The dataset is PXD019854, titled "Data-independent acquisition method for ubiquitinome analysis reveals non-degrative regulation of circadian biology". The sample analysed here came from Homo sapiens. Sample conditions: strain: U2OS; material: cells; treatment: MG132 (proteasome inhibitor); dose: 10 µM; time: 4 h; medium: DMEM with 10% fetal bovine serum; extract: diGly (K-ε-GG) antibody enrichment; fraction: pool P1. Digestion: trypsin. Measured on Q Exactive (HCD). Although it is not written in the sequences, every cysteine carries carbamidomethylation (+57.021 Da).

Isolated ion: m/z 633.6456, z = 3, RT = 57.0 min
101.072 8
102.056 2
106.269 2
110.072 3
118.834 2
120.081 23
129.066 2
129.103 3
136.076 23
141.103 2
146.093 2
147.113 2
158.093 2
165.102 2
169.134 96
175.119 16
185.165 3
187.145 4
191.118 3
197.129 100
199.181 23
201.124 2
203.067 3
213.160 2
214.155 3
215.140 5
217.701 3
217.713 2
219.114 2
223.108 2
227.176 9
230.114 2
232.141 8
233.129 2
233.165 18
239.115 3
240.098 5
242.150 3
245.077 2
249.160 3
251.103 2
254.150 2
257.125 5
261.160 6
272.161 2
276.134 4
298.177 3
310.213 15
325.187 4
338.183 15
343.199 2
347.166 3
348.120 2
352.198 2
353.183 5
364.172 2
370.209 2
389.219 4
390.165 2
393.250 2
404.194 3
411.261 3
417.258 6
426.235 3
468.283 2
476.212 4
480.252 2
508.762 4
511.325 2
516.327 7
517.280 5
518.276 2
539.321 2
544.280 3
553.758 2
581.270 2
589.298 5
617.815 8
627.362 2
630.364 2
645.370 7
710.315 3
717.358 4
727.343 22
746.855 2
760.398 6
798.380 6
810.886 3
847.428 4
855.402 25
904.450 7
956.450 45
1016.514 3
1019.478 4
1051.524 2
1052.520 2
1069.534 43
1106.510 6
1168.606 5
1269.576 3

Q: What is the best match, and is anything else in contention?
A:
  LFQQIYSDGSDEVK[+114.0429]R (prob. 99%)

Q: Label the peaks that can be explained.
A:
| m/z | ion |
|---|---|
| 101.07 | imm Q |
| 102.06 | imm E |
| 120.08 | imm F |
| 136.08 | imm Y |
| 158.09 | y1-NH3+ |
| 175.12 | y1+ |
| 233.17 | a2+ |
| 261.16 | b2+ |
| 370.21 | internal-QQI |
| 389.22 | b3+ |
| 404.19 | internal-FQQ |
| 417.26 | y2+ |
| 516.33 | y3+ |
| 517.28 | b4+ |
| 553.76 | y9++ |
| 627.36 | y4-H2O+ |
| 630.36 | b5+ |
| 645.37 | y4+ |
| 746.86 | y12-H2O++ |
| 760.40 | y5+ |
| 810.89 | y13-H2O++ |
| 847.43 | y6+ |
| 904.45 | y7+ |
| 1019.48 | y8+ |
| 1106.51 | y9+ |
| 1269.58 | y10+ |

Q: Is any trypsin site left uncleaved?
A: No missed sites.

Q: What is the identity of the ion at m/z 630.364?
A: The ion b5+ gives the peak at m/z 630.364; it corresponds to the first 5 residues (LFQQI), charge 1+.

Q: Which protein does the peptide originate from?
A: Protein SGT1 homolog (SUGT1, Q9Y2Z0), residues 312 to 326.